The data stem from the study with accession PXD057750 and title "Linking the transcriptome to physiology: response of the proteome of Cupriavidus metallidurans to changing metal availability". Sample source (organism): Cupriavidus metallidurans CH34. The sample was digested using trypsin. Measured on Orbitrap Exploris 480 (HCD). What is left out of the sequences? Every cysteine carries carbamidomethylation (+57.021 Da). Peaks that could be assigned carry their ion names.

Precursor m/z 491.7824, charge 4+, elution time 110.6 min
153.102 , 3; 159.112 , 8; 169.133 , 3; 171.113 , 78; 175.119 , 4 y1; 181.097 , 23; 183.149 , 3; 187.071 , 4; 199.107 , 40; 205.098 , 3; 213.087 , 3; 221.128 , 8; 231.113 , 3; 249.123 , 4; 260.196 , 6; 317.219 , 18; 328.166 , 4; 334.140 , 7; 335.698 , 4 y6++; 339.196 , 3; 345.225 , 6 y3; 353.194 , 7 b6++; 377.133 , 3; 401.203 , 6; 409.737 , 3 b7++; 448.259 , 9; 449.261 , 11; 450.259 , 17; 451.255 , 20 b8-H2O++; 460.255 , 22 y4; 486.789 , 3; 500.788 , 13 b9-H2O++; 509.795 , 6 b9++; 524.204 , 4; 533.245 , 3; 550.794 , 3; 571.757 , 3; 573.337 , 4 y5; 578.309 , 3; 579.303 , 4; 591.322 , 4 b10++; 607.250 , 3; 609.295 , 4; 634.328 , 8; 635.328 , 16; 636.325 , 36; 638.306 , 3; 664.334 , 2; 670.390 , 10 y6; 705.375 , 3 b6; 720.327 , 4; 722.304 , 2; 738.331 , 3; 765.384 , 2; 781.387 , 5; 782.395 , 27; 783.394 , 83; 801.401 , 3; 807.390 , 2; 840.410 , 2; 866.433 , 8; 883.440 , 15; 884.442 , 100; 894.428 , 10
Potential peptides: {"NRPLSHITVYLPIDLGR": "90%"}
Elemental formula: C89H146N26O24
Calculated monoisotopic mass: 1963.1003 Da
Mass error: +0.1 ppm
Share of listed intensity explained: 15%
Cleavages seen: 9 of 16
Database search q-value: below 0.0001
Species: Cupriavidus metallidurans
Neutral mass: 1963.100 Da